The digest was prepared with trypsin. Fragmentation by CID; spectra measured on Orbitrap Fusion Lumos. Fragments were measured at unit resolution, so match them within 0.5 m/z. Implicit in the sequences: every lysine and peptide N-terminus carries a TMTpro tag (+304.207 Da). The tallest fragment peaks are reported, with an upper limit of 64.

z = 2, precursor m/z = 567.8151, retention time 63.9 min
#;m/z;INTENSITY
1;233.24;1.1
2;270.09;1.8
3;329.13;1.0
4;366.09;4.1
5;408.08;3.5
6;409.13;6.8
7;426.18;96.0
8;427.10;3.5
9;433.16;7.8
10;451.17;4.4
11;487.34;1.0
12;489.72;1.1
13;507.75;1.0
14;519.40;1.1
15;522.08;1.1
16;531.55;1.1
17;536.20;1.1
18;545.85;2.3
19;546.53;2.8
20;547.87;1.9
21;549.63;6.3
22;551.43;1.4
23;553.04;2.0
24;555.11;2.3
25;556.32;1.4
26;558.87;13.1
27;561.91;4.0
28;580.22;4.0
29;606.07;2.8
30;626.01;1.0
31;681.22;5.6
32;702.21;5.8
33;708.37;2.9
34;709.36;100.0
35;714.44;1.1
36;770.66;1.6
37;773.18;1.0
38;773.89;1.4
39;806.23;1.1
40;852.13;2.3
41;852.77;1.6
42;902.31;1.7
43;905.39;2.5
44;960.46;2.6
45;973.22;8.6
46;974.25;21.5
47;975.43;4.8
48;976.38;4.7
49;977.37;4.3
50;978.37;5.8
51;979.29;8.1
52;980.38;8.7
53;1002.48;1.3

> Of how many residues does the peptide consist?
7 residues.

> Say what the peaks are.
329.13 = y3, 426.18 = y4, 555.11 = y5, 702.21 = y6, 433.16 = b1, 580.22 = b2, 709.36 = b3, 960.46 = b6, 409.13 = y4-NH3, 681.22 = a3, 558.87 = precursor-H2O^2+, 427.10 = y4 iso1

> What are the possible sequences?
QFEPPGR [firm, 98%]

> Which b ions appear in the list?
b1, b2, b3 and b6.

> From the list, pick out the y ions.
y3, y4, y5 and y6.

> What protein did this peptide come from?
Low affinity immunoglobulin gamma Fc region receptor II-a (FCGR2A, P12318), residues 258 to 264; it is shared, with other genes numbering 1.

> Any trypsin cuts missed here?
Count: 0.